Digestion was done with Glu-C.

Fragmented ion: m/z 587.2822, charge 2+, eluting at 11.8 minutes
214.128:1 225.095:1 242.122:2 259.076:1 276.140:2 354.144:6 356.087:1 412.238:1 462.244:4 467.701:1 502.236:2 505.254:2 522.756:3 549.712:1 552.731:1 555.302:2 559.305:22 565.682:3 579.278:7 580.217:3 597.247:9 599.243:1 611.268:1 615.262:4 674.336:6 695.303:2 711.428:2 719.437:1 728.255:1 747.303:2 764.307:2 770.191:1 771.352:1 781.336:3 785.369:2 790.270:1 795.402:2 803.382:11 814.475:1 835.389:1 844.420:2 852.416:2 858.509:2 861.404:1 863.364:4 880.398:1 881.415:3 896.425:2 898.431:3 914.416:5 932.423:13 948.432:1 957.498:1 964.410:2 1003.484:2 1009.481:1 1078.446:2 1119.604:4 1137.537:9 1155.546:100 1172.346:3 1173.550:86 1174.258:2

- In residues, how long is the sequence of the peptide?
  10 residues.

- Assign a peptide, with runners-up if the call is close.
  QLEEDPSVKE (0.99)

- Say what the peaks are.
  * 559.305 = y5+
* 674.336 = y6+
* 803.382 = y7+
* 932.423 = y8+
* 615.262 = b5+
* 898.431 = b8+
* 785.369 = y7-H2O+
* 914.416 = y8-H2O+
* 597.247 = b5-H2O+
* 781.336 = b7-H2O+
* 880.398 = b8-H2O+
* 1009.481 = b9-NH3+
* 505.254 = b9-NH3++

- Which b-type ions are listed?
  b5 and b8.

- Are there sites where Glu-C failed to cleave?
  Missed after E3 and E4; count 2.